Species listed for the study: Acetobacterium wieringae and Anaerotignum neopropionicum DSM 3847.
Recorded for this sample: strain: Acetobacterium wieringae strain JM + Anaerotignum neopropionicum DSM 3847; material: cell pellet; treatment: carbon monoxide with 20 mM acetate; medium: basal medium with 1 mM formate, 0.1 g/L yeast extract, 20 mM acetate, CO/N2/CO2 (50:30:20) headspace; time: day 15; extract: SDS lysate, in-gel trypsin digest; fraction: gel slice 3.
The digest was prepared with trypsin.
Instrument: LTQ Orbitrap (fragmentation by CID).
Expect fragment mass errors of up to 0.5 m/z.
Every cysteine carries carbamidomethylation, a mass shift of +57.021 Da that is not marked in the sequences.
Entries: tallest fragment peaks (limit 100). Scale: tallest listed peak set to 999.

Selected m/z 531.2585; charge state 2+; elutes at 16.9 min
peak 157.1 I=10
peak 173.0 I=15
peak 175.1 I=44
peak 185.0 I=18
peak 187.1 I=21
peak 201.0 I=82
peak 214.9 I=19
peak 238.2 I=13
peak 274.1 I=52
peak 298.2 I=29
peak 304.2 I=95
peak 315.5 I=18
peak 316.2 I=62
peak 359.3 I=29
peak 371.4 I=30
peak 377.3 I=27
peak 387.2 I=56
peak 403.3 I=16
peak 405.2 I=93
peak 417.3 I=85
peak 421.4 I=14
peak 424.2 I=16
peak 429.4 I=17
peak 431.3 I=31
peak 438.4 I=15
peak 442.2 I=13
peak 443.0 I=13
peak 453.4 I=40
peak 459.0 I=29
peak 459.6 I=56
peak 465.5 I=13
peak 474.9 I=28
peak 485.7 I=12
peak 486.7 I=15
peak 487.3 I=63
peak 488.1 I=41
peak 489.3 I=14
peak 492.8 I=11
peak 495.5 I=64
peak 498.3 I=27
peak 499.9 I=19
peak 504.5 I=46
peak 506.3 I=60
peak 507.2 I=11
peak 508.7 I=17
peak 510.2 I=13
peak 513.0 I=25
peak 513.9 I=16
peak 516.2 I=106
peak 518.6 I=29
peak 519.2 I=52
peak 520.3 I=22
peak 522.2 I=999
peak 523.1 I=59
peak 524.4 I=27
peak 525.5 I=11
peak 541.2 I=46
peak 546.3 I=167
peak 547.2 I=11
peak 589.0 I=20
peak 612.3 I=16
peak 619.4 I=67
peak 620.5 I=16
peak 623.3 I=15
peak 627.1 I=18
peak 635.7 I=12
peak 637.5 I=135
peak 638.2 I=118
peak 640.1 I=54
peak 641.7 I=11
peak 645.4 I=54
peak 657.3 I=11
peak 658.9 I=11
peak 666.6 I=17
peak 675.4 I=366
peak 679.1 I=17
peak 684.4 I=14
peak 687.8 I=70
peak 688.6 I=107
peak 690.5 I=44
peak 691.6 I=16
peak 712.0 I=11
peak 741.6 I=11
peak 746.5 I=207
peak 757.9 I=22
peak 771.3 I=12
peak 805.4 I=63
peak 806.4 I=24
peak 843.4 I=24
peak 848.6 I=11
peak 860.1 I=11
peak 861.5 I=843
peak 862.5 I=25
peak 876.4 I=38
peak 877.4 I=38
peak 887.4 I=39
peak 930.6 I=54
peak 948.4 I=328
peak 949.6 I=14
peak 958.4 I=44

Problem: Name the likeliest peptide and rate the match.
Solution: ISDAEEIER
Estimated probability: 99%

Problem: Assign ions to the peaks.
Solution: y1 (175.1), b2 (201.0), b3-H2O (298.2), y2 (304.2), b3 (316.2), b4 (387.2), y3 (417.3), b5-H2O (498.3), b5 (516.2), p-H2O 2+ (522.2), y4 (546.3), y4 isotope (547.2), b6 (645.4), y5 (675.4), y6 (746.5), y7-H2O (843.4), y7 (861.5), y7 isotope (862.5), b8 (887.4), y8-H2O (930.6), y8 (948.4)

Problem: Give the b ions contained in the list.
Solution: b2, b3, b4, b5, b6 and b8.

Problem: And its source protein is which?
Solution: Dihydropteroate synthase (folP, A0A1F2PF76, Acetobacterium wieringae), residues 68 to 76.

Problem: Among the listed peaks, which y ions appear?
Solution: y1, y2, y3, y4, y5, y6, y7 and y8.

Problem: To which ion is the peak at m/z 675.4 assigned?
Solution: m/z 675.4 is labelled y5, which refers to the last 5 residues (EEIER), charge 1+.